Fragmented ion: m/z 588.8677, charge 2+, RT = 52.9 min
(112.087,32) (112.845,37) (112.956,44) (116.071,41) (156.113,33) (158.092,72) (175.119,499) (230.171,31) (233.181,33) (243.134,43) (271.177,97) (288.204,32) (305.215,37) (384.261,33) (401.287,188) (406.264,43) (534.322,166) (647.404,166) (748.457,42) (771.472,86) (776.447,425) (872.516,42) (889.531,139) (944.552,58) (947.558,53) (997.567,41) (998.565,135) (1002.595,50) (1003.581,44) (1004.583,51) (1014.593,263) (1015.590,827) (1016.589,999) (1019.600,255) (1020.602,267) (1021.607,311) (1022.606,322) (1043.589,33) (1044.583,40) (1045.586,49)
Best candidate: (+304.21)-TGALELLR (high)
Modified residues: a TMTpro tag on the N-terminus
Elemental formula: C46[13C]7H94N12[15N]2O15
Monoisotopic mass: 1175.7199 Da
Error: +0.8 ppm
Bond coverage: 6 of 7
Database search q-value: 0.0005
Protein: Gelsolin (GSN, Q3SX14)
Protein's organism: Bos taurus
Stretches of unproven order: G2-A3
Explained peaks:
112.087  immonium R-NH3
158.092  y1-NH3
175.119  y1
271.177  y2-NH3
288.204  y2
305.215  tag ion
384.261  y3-NH3
401.287  y3
406.264  b1
534.322  b3
647.404  b4
748.457  a5
771.472  y7
776.447  b5
889.531  b6

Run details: The sample was sourced from Homo sapiens. Sample conditions: material: cells. The digestion used trypsin. The technique used to fragment the peptides was HCD.